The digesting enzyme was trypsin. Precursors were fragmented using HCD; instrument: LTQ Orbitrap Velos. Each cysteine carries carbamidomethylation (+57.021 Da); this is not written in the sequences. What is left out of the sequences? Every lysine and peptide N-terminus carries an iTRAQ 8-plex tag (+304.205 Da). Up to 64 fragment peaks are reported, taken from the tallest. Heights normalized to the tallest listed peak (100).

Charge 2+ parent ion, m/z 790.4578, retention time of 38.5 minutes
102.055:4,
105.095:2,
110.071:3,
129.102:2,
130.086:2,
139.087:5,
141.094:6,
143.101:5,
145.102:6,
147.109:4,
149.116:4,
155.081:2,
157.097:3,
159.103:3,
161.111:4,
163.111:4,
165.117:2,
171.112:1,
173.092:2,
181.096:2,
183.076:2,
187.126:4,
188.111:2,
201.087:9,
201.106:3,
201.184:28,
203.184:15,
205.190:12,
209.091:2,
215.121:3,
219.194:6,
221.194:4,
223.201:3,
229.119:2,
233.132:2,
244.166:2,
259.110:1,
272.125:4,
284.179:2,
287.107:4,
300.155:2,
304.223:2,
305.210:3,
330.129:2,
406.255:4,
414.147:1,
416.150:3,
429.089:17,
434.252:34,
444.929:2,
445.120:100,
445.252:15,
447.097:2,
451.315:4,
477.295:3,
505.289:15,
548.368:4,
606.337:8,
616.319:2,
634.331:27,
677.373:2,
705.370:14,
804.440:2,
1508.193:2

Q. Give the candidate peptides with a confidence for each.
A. EAEAVVEPK, probability 99%

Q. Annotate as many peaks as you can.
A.
ion	m/z
immonium E	102.055
int. AEA	272.125
int. EAV	300.155
intact tag	305.210
a1	406.255
b1	434.252
y1	451.315
a2	477.295
b2	505.289
y2	548.368
a3	606.337
b3-18	616.319
b3	634.331
a4	677.373
b4	705.370
b5	804.440